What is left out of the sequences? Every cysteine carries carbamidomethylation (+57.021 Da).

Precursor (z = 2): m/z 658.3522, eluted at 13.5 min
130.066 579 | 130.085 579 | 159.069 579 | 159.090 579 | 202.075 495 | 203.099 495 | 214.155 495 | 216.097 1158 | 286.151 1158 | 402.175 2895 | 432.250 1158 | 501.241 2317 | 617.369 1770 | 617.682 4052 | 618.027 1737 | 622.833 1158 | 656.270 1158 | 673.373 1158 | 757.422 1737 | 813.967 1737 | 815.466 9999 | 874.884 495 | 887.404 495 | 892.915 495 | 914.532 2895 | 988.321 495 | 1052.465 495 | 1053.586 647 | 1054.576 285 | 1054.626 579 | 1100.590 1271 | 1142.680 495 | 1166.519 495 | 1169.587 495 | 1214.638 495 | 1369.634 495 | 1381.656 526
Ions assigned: 815.47 y7, 914.53 y8 +V, 1100.59 y9 +W, 1214.64 y10 +N, 216.10 b2 +TN, 402.18 b3 +W, 501.24 b4 +V, 1169.59 b10, 130.09 y1-NH3, 286.15 int. WV, 159.09 immonium W
Leading candidate: TNWVPSNIKEK
Certainty: 0.99
Competing matches: nothing close
Chemical formula: C59H94N16O18
Stretches of unproven order: P5-E10

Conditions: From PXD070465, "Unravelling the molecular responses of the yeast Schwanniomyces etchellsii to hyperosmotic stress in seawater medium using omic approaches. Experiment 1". Sample details: organism: Schwanniomyces etchellsii; strain: CECT 11406; material: yeast cells. The digesting enzyme was trypsin. Spectra were acquired on TripleTOF 6600+.